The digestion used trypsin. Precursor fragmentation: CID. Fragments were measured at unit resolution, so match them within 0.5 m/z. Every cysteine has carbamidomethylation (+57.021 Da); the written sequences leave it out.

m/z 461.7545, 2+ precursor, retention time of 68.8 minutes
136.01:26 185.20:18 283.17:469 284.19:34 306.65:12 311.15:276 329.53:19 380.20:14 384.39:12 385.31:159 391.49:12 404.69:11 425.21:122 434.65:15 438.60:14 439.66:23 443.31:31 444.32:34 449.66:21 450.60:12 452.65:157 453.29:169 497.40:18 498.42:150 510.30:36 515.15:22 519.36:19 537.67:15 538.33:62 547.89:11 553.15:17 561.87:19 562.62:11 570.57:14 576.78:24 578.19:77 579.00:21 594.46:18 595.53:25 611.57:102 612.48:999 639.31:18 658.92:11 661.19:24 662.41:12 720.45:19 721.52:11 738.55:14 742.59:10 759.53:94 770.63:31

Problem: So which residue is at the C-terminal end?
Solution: Arginine, i.e. R.

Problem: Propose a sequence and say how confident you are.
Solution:
* YFNLTVR[Label:13C(6)15N(4)] (0.99)

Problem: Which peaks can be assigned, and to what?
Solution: 385.31 = y3, 498.42 = y4, 612.48 = y5, 759.53 = y6, 311.15 = b2, 425.21 = b3, 538.33 = b4, 595.53 = y5-NH3, 283.17 = a2, 510.30 = a4, 452.65 = p-H2O++

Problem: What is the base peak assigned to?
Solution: m/z 612.48 is due to y5, that is, the last 5 residues (NLTVR), charge 1+.

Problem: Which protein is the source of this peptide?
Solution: Putative long chain fatty acid-CoA ligase VraA (NWMN_2506, A0A0H3KAL4), residues 317 to 323.

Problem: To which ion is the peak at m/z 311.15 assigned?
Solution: m/z 311.15 is due to b2, that is, the first 2 residues (YF), charge 1+.

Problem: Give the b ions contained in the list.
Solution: b2, b3 and b4.